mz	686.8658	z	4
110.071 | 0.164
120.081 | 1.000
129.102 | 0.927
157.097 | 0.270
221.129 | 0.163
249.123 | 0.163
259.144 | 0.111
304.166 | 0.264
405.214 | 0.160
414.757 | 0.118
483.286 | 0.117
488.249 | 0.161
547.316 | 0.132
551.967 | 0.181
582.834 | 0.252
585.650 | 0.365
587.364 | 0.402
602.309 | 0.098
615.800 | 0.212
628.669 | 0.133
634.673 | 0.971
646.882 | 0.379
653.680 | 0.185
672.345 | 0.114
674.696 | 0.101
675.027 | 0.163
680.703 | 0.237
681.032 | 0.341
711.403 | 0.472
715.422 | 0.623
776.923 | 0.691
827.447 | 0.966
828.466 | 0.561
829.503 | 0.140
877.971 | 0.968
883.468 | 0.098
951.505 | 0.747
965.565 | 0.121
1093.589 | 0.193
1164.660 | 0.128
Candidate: PTFQFFKKGQKVGEFSGANKEKLE (low)
Ion assignments: imm F = 120.081
Probably co-isolated: GVFTTMEKAGAHLQGGAKRV (3+), giving b2+ = 157.097 | b3+ = 304.166 | b4+ = 405.214 | y6+ = 587.364 | y7+ = 715.422 | y9+ = 965.565 | y12+ = 1164.660

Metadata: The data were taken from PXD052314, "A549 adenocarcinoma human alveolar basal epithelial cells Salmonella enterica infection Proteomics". Species listed for the study: Escherichia coli and Homo sapiens. Sample conditions: strain: A549; material: cells. The peptides were not produced by a protease digestion step. Instrument used: Orbitrap Exploris 480. Fragmentation used: HCD.